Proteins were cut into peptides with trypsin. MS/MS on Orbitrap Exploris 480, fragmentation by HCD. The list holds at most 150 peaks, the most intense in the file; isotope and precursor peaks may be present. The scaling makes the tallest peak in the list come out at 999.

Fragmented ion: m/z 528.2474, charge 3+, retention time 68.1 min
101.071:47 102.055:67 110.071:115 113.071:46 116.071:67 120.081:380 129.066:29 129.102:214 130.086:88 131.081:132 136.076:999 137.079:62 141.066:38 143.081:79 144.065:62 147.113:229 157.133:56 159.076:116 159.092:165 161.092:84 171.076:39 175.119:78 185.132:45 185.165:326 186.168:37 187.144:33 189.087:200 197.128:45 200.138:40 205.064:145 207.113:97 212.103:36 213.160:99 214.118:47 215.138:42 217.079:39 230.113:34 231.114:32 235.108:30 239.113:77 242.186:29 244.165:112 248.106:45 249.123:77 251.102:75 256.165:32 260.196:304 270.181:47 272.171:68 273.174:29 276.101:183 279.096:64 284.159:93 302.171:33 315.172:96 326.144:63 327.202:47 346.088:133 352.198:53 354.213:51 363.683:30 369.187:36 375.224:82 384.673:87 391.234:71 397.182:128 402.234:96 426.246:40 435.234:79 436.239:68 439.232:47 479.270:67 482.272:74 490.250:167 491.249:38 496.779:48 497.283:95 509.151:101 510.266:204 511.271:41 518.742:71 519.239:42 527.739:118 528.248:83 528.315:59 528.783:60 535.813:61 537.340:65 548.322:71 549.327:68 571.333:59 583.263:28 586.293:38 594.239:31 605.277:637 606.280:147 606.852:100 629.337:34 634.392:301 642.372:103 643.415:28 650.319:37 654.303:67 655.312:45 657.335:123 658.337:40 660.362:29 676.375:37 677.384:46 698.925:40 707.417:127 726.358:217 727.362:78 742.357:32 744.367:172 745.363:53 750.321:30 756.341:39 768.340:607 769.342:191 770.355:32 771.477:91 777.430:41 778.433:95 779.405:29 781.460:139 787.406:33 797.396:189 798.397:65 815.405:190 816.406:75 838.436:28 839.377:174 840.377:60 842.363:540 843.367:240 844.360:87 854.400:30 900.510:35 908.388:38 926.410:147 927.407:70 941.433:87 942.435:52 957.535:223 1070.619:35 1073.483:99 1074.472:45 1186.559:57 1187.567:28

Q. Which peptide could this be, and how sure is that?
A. ASTHIFSAYDDDLK
Chance of being right: 0.90
Other contenders: -

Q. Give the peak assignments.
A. 110.071 = Imm-H, 120.081 = Imm-F, 129.102 = y1-H2O, 130.086 = y1-NH3, 131.081 = a2, 136.076 = Imm-Y, 137.079 = Imm-Y iso1, 141.066 = b2-H2O, 147.113 = y1, 159.076 = b2, 207.113 = int FS-CO, 235.108 = int FS, 239.113 = int TH, 242.186 = y2-H2O, 251.102 = int YD-CO, 260.196 = y2, 279.096 = int YD, 326.144 = int STH, 346.088 = int DDD, 352.198 = int THI, 363.683 = b7-H2O++, 369.187 = a4, 375.224 = y3, 384.673 = y6++, 397.182 = b4, 439.232 = int STHI, 482.272 = a5, 490.250 = y4, 491.249 = y4 iso1, 509.151 = int YDDD, 510.266 = b5, 511.271 = b5 iso1, 528.248 = parent+++, 605.277 = y5, 606.280 = y5 iso1, 629.337 = a6, 657.335 = b6, 658.337 = b6 iso1, 726.358 = b7-H2O, 727.362 = b7-H2O iso1, 744.367 = b7, 768.340 = y6, 769.342 = y6 iso1, 787.406 = a8, 797.396 = b8-H2O, 798.397 = b8-H2O iso1, 815.405 = b8, 816.406 = b8 iso1, 839.377 = y7, 840.377 = y7 iso1, 926.410 = y8, 927.407 = y8 iso1, 1073.483 = y9, 1186.559 = y10, 1187.567 = y10 iso1
Probable second peptide in the scan: STLAAAIGEGALKPGTK [z=3] - 189.087 = b2, 302.171 = b3, 402.234 = y4, 643.415 = y6, 771.477 = y8, 900.510 = y9, 957.535 = y10, 1070.619 = y11